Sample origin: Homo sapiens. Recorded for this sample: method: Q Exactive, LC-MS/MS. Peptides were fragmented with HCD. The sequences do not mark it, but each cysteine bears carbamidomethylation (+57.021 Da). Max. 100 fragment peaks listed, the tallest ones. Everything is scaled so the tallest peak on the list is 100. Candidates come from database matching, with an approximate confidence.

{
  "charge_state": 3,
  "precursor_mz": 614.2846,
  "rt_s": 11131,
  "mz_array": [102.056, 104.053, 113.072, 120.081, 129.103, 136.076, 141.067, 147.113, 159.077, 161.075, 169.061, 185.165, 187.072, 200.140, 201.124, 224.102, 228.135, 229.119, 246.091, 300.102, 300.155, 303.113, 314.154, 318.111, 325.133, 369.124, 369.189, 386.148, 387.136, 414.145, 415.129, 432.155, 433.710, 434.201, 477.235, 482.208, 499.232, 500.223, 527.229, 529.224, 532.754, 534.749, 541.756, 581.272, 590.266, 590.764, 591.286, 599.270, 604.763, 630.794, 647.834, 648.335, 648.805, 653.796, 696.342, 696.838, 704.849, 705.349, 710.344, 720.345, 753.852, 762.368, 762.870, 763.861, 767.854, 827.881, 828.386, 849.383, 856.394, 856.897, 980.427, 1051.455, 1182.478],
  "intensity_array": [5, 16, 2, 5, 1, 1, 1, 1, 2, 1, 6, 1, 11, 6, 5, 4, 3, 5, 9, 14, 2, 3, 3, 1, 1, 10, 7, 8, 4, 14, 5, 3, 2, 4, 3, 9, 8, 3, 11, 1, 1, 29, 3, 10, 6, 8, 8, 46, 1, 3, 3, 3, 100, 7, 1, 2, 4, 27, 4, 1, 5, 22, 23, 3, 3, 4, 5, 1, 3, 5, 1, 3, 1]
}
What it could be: {"EGMNIVEAMERFGSRN(+0.98)": 0.99}
Mods: deamidation on N16
Elemental formula: C75H121N23O27S2
Monoisotopic mass: 1839.8244 Da
Precursor error: +4.1 ppm
Bonds covered: 12 of 15
Measured neutral mass: 1839.832 Da
Fragment assignments: 434.20: y4; 581.27: y5; 369.19: y6 2+; 433.71: y7 2+; 499.23: y8 2+; 534.75: y9 2+; 599.27: y10 2+; 648.81: y11 2+; 705.35: y12 2+; 762.37: y13 2+; 827.88: y14 2+; 856.39: y15 2+; 187.07: b2; 318.11: b3; 432.16: b4; 630.79: b11 2+; 720.35: y6-NH3; 849.38: y7-NH3; 980.43: y8-NH3; 1051.46: y9-NH3; 590.27: y10-H2O 2+; 590.76: y10-NH3 2+; 696.34: y12-H2O 2+; 696.84: y12-NH3 2+; 753.85: y13-NH3 2+; 169.06: b2-H2O; 300.10: b3-H2O; 414.15: b4-H2O; 415.13: b4-NH3; 527.23: b5-H2O; 102.06: a1; 159.08: a2; 200.14: internal NI-CO; 201.12: internal VE-CO; 228.14: internal NI; 229.12: internal VE; 246.09: internal MN; 300.16: internal VEA; 303.11: internal GMN; 104.05: imm(M); 120.08: imm(F); 762.87: y13 2+ isotope; 828.39: y14 2+ isotope; 856.90: y15 2+ isotope